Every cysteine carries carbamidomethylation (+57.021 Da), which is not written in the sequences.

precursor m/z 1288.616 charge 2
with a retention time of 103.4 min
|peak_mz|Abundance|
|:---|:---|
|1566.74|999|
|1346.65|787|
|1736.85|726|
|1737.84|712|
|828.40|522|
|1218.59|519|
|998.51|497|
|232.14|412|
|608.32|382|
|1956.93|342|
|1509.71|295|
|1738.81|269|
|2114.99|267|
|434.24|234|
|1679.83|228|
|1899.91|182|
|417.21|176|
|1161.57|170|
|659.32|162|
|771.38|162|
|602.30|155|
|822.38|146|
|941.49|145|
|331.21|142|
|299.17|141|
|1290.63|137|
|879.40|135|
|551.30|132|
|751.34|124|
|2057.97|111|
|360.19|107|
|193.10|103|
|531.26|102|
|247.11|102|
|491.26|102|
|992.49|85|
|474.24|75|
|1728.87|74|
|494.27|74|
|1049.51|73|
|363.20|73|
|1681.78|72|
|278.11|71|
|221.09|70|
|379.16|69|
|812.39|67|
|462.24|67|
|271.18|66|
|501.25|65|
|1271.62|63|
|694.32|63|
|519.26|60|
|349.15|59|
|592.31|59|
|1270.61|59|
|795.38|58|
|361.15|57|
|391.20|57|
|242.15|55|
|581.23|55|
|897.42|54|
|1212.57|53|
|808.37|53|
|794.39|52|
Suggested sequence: AGLGYGTGYGLGYGAGYGLGYGGYVGR (confidence 99%)
Molecular formula: C119H166N30O35; Explained intensity: 77%; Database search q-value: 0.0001; Protein match: Chorion early-middle B (BmCho-125, A0A0K2S326); Order taken from the database: A1-L3, G14-A15, G26-R27
What each peak is:
- internal-GY-CO, 193.10
- internal-GY, 221.09
- y2, 232.14
- b3, 242.15
- a4, 271.18
- internal-GYG, 278.11
- b4, 299.17
- y3, 331.21
- internal-GYGA, 349.15
- internal-GYGT, 379.16
- a5, 434.24
- b5, 462.24
- a6, 491.26
- y4, 494.27
- b6-H2O, 501.25
- b6, 519.26
- y5, 551.30
- b7-H2O, 602.30
- y6, 608.32
- b8-H2O, 659.32
- y7, 771.38
- b9-H2O, 822.38
- y8, 828.40
- b10-H2O, 879.40
- b10, 897.42
- y9, 941.49
- b11-H2O, 992.49
- y10, 998.51
- b12-H2O, 1049.51
- y11, 1161.57
- b13-H2O, 1212.57
- y12, 1218.59
- y14, 1346.65
- y15, 1509.71
- y16, 1566.74
- y17, 1679.83
- y18, 1736.85
- y19, 1899.91
- y20, 1956.93
- y21, 2057.97
- y22, 2114.99

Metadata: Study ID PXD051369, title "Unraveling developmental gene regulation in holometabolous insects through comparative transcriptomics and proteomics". Taxon: Bombyx mori. Digested with trypsin. MS2 spectra: HCD, acquired on Orbitrap Exploris 480.